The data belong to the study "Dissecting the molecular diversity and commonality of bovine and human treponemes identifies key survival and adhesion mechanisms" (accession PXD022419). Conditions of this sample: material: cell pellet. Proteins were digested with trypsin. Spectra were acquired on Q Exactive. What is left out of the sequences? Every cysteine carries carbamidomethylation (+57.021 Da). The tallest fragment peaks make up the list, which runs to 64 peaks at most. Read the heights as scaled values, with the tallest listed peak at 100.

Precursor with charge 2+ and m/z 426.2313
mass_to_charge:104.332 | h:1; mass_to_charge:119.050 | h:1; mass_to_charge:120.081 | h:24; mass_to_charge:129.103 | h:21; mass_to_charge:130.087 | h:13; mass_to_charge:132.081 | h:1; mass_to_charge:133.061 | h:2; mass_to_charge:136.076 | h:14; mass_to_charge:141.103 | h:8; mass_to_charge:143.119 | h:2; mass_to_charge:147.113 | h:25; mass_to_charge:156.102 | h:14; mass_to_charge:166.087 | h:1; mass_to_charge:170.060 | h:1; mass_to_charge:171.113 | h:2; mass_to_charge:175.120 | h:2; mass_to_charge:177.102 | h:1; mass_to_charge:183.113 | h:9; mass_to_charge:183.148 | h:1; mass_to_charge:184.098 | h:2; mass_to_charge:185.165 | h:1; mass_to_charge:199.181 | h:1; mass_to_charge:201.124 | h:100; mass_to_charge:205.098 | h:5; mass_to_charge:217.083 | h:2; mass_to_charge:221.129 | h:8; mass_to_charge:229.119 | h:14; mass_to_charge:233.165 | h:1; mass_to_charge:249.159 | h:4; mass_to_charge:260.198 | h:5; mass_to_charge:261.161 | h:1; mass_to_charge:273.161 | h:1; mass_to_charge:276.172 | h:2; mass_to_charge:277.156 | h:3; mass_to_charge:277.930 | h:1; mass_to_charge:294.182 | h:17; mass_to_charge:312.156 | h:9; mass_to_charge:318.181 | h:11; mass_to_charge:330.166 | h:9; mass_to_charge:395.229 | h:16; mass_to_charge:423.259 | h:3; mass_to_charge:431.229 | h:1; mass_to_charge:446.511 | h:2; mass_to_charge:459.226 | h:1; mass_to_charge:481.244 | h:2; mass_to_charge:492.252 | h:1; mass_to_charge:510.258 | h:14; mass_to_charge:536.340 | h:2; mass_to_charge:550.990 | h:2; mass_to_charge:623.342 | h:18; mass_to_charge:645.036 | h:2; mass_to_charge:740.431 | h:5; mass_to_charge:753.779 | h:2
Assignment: DILDTFK 0.98
Modifications: none; Chemical formula: C39H62N8O13; Mass error: +5.2 ppm; Intensity explained: 69%; Bonds covered: 5 of 6; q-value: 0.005; From protein: Ferritin (HMPREF9195_01445, A0AA87NSR1); Residues: 137-143; Neutral mass: 850.448 Da; Residues the ladder does not order: D1-I2
Fragment assignments:
a2: 201.124
y1: 147.113
imm. F: 120.081
y1-H2O: 129.103
y5: 623.342
y2: 294.182
y3: 395.229
b2: 229.119
y4: 510.258
y1-NH3: 130.087
int(LDT-H2O): 312.156
int(LDT): 330.166
y2-NH3: 277.156
int(DT): 217.083
y2-H2O: 276.172